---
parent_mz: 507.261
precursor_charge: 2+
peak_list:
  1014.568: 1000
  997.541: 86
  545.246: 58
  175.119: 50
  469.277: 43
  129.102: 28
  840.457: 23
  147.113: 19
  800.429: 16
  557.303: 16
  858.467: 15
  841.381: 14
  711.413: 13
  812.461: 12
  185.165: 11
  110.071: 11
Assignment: SRWDPPAGK, 90%
Molecular formula: C45H68N14O13 | Monoisotopic mass: 1012.5090 Da | Bonds covered: 2 of 8 | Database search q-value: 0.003 | Precursor neutral mass: 1012.507 Da
Fragment matches:
129.102: y1-18
147.113: y1
469.277: y5
545.246: b4

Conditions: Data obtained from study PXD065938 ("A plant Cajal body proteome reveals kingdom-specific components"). The sample was sourced from Nicotiana benthamiana. Experimental condition: material: leaf nuclear fractions and isolated Cajal bodies; extract: fluorescence-activated sorted nuclei and particles, crosslink reversed; method: label-free, Orbitrap Exploris 480, top20 HCD; pooled peak list. The enzyme used for digestion was trypsin. Multiply charged fragments may be listed at their singly charged m/z, since the data were charge-deconvoluted.